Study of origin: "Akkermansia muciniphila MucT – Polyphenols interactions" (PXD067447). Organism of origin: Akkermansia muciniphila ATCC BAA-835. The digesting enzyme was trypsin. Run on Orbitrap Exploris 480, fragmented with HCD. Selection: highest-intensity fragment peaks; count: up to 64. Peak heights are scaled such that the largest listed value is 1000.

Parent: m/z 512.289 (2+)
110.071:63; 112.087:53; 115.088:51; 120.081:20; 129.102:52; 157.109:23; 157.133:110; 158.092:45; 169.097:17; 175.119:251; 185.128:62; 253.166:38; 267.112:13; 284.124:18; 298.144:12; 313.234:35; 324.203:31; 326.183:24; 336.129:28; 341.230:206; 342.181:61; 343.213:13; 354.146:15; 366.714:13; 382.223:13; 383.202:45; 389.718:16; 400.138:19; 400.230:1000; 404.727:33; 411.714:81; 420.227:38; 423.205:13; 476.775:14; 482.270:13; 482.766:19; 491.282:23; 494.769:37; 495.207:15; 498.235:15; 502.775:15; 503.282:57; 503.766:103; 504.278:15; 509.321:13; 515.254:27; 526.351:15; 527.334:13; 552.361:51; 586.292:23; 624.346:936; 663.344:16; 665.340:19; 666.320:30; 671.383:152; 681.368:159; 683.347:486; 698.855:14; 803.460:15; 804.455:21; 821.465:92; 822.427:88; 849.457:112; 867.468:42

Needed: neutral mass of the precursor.
(m/z − 1.00728) × 2 = 1022.563 Da.

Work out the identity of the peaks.
- 400.230: y4
- 624.346: b6
- 683.347: y7
- 175.119: y1
- 341.230: b3
- 681.368: b7
- 849.457: b9
- 157.133: a2
- 821.465: a9
- 822.427: y8-NH3
- 411.714: y8-NH3++
- 185.128: b2
- 342.181: y7++
- 503.282: parent-H2O++
- 112.087: immonium R-NH3
- 158.092: y1-NH3
- 383.202: y4-NH3
- 420.227: y8++
- 313.234: a3
- 324.203: b3-NH3
- 666.320: y7-NH3
- 515.254: y5
- 326.183: y3-NH3
- 157.109: y1-H2O
- 586.292: y6
- 665.340: y7-H2O
- 284.124: PAD internal
- 169.097: PA internal
- 389.718: b8++
- 498.235: y5-NH3
- 476.775: y9++
- 509.321: b5
- 343.213: y3

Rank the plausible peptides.
ALRPADGPAR
Estimated confidence: confident

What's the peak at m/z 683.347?
The peak at m/z 683.347 is y7: the last 7 residues (PADGPAR), charge 1+.

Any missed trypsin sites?
None were missed.